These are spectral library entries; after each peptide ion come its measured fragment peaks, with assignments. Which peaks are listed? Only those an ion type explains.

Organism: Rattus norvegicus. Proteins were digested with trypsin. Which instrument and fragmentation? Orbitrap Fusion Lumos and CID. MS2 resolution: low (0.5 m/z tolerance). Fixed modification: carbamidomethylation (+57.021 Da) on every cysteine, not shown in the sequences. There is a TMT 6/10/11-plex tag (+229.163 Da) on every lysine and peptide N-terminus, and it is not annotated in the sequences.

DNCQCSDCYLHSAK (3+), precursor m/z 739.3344
336.21 : 21 y(4) 2+
376.24 : 22 y(1)
447.32 : 35 y(2)
454.22 : 16 b(5) 2+
533.30 : 9 y(11) 3+
534.32 : 100 y(3)
535.18 : 10 y(3) isotope
545.49 : 16 y(7)-H2O 2+
554.32 : 42 y(7) 2+
653.36 : 13 y(4)-H2O
671.36 : 77 y(4)
733.31 : 63 prec-H2O 3+
747.28 : 12 b(4)
784.52 : 19 y(5)
841.84 : 57 b(11) 2+
885.43 : 29 b(12) 2+
907.30 : 18 b(5)
911.99 : 13 b(13)-H2O 2+
920.92 : 8 b(13) 2+
936.42 : 16 y(13) 2+
1109.46 : 50 b(7)
1110.52 : 8 b(7) isotope
1269.55 : 16 b(8)
1432.56 : 17 b(9)
1545.67 : 35 b(10)
1546.60 : 9 b(10) isotope
Confidence: very high